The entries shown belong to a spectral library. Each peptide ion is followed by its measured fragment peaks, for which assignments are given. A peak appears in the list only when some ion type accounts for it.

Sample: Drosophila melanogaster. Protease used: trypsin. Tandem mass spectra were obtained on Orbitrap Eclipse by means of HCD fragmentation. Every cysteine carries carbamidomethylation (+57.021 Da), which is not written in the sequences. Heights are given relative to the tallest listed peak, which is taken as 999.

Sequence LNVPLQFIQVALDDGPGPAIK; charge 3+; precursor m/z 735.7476
200.139; 191 = a2
211.107; 130 = b2-NH3
228.134; 999 = b2
327.203; 326 = b3
339.202; 416 = int. PLQ
428.287; 153 = y4
486.271; 250 = int. PLQF
582.361; 379 = y6
599.354; 143 = int. PLQFI
639.382; 657 = y7
665.397; 156 = b6
727.413; 294 = int. PLQFIQ
754.408; 449 = y8
812.465; 412 = b7
869.435; 945 = y9
925.550; 290 = b8
982.518; 832 = y10
1053.563; 661 = y11
1152.629; 422 = y12
1263.660; 136 = y13-NH3
1280.682; 165 = y13
Est. probability: 99%

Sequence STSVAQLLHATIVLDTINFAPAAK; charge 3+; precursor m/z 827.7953
171.076; 87 = b2-H2O
185.164; 91 = int. IV-CO
189.087; 133 = b2
213.160; 108 = int. IV
218.150; 157 = y2
229.118; 120 = int. LD
240.134; 105 = int. APA
258.108; 140 = b3-H2O
289.187; 74 = y3
357.177; 127 = b4-H2O
386.240; 999 = y4
457.276; 317 = y5
546.295; 236 = b11-H2O++
602.835; 93 = b12-H2O++
604.345; 172 = y6
718.388; 504 = y7
831.474; 173 = y8
932.518; 233 = y9
937.509; 101 = b9
1008.543; 140 = b10
1047.544; 371 = y10
1091.581; 329 = b11-H2O
1109.592; 328 = b11
1160.627; 288 = y11
1204.664; 232 = b12-H2O
1222.673; 265 = b12
1259.698; 127 = y12
1321.745; 363 = b13
Est. probability: 99%

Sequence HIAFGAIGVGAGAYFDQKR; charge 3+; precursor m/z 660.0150
175.119; 373 = y1
223.155; 558 = a2
251.150; 334 = b2
384.214; 145 = b8++
428.720; 127 = y6++
431.273; 279 = y3
546.301; 233 = y4
556.778; 165 = y10++
597.316; 762 = b6
693.368; 461 = y5
710.399; 256 = b7
767.421; 898 = b8
856.433; 574 = y6
927.469; 220 = y7
984.490; 777 = y8
1055.528; 266 = y9
1112.549; 999 = y10
1268.639; 343 = y12
Est. probability: 99%